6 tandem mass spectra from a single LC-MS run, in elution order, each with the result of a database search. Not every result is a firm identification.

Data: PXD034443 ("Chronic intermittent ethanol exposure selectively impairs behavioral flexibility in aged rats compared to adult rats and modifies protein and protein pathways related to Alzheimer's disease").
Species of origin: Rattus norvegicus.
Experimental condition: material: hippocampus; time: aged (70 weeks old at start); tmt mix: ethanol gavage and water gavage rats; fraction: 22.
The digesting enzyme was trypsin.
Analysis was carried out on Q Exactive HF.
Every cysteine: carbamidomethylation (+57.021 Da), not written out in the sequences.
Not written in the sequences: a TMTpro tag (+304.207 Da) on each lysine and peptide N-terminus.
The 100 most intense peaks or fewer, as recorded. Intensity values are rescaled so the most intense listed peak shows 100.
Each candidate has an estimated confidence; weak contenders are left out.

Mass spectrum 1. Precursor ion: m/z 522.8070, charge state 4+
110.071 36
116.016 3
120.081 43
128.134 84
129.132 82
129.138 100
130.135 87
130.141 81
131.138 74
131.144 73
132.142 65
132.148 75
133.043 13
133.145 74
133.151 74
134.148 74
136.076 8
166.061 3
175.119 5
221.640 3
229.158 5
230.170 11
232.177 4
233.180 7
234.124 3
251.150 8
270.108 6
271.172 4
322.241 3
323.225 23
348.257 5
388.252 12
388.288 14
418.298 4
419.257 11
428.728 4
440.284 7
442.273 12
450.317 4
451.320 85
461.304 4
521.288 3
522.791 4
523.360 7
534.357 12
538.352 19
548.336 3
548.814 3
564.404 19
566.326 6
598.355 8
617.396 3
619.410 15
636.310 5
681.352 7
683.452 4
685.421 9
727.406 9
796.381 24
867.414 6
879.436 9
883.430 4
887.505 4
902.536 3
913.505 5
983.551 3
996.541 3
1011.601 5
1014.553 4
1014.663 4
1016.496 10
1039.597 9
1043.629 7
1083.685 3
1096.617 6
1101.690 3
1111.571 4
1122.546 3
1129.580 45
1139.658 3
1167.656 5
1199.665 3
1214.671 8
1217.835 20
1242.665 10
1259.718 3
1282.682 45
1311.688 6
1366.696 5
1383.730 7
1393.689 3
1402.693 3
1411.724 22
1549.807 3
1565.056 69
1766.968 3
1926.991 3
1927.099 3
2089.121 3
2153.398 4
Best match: no reliable match
Precursor neutral mass: 2087.199 Da

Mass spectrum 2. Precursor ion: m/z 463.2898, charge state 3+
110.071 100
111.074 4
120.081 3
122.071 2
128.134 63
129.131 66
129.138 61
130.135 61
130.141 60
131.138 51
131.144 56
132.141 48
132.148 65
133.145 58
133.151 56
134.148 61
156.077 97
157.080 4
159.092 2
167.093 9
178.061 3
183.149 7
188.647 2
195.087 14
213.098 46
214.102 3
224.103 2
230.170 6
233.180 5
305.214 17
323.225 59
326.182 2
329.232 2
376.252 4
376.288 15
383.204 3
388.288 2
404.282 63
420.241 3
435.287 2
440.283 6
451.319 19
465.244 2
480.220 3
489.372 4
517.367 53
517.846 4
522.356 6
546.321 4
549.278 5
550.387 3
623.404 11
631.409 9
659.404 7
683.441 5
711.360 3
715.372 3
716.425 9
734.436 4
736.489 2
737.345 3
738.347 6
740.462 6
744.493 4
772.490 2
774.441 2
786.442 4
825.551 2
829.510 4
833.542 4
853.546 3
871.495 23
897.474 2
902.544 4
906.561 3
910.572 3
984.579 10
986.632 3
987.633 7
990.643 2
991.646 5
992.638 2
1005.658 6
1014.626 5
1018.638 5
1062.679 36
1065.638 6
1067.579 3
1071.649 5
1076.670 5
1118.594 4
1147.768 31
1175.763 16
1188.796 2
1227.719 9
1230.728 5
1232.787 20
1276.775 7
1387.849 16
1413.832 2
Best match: no reliable match
Precursor neutral mass: 1386.848 Da

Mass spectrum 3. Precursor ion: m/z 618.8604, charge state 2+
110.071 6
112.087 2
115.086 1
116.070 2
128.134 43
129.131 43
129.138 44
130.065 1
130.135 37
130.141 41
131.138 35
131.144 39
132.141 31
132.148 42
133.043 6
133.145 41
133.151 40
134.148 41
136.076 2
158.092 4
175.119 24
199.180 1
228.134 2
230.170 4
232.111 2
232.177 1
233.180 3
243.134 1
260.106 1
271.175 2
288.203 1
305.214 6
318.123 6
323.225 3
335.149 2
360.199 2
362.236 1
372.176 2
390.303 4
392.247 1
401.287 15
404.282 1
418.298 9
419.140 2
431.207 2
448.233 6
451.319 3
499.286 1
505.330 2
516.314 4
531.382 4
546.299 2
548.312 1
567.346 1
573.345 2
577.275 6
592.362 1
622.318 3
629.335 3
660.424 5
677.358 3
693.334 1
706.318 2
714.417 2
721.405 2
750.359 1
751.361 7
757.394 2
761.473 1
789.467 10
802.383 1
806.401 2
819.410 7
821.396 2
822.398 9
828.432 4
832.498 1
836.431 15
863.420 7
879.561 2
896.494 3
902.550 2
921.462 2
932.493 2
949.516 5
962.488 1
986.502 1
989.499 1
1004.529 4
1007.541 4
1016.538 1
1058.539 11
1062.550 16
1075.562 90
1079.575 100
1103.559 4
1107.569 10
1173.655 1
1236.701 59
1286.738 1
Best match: ISSEDLLR
Probability correct: 0.98
Molecular formula: C47[13C]7H94N12[15N]2O18
Theoretical neutral mass: 1235.7046 Da
Precursor error: +1.3 ppm
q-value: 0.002
Protein: Dedicator of cytokinesis 10 (Dock10, A0ABK0KZN9)
Precursor neutral mass: 1235.706 Da
Assigned peaks: 175.119 y1, 288.203 y2, 401.287 y3, 516.314 y4, 418.298 b1, 505.330 b2, 592.362 b3, 721.405 b4, 836.431 b5, 949.516 b6, 158.092 y1-NH3, 271.175 y2-NH3, 499.286 y4-NH3, 390.303 a1, 112.087 R-NH3 immonium, 305.214 intact tag, 128.134 reporter, 129.131 reporter, 129.138 reporter, 130.135 reporter, 130.141 reporter, 131.138 reporter, 131.144 reporter, 132.141 reporter, 132.148 reporter, 133.145 reporter, 133.151 reporter, 134.148 reporter

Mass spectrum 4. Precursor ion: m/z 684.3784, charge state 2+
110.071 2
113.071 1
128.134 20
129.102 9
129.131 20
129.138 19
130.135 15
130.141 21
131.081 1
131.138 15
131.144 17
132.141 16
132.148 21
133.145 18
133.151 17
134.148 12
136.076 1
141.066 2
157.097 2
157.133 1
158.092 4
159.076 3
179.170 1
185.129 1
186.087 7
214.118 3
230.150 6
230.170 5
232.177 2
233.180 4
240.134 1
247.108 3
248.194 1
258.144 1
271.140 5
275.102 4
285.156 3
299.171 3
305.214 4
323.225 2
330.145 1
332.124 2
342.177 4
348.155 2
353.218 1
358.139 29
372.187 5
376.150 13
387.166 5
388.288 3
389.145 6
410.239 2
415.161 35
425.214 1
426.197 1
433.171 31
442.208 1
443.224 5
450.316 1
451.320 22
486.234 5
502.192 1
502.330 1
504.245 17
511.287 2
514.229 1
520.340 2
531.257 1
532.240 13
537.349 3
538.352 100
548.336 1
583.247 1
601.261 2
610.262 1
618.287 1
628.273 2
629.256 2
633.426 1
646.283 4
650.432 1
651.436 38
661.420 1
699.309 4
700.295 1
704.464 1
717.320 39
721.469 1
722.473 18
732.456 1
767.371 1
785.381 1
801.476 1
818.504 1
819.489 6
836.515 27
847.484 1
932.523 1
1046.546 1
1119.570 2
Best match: no reliable match
Precursor neutral mass: 1366.742 Da

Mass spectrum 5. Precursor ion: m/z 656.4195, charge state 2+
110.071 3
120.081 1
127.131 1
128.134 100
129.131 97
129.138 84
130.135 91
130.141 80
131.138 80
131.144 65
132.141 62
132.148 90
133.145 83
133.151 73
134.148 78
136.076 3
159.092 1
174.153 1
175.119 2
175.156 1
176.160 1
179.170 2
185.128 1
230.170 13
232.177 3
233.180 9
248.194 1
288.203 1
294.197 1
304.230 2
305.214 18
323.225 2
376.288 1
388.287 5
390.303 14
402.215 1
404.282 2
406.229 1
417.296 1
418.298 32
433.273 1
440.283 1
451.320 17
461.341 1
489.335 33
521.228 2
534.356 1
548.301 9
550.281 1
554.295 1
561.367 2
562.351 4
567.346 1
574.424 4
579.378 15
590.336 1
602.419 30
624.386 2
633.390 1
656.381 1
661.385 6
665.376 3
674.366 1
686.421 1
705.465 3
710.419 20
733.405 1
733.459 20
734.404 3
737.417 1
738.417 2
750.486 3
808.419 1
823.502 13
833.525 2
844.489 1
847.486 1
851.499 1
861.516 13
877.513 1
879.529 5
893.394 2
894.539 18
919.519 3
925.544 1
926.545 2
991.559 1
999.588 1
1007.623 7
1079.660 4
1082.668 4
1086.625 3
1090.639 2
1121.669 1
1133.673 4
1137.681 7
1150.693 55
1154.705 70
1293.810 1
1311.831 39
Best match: no peptide assigned
Precursor neutral mass: 1310.824 Da

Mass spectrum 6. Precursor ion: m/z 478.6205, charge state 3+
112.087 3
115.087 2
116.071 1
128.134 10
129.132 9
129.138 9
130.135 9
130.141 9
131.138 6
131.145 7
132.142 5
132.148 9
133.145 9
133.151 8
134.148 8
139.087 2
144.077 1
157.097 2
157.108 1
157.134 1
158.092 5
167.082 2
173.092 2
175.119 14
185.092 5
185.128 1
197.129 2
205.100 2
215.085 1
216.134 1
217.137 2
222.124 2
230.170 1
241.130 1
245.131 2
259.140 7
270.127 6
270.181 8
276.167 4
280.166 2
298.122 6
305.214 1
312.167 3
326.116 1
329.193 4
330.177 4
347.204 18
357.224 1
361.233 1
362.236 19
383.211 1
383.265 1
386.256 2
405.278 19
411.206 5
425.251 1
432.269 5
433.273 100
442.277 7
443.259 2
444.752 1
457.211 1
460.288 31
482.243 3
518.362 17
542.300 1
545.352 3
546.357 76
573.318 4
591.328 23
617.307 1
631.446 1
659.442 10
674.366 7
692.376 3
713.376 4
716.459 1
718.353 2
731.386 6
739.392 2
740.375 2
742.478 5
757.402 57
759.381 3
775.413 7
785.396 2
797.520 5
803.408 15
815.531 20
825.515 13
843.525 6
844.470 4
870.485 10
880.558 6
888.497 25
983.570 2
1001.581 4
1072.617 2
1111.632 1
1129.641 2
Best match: GALLDPFAAVR
Probability correct: 0.25
Precursor neutral mass: 1432.840 Da
Assigned peaks: 175.119 y1, 775.413 y7, 888.497 y8, 444.752 y8++, 1001.581 y9, 1072.617 y10, 362.236 b1, 433.273 b2, 546.357 b3, 659.442 b4, 157.108 y1-H2O, 158.092 y1-NH3, 757.402 y7-H2O, 870.485 y8-H2O, 983.570 y9-H2O, 405.278 a2, 518.362 a3, 631.446 a4, 157.134 internal-AL-CO, 185.128 internal-AL, 112.087 R-NH3 immonium, 305.214 intact tag, 128.134 reporter, 129.132 reporter, 129.138 reporter, 130.135 reporter, 130.141 reporter, 131.138 reporter, 131.145 reporter, 132.142 reporter, 132.148 reporter, 133.145 reporter, 133.151 reporter, 134.148 reporter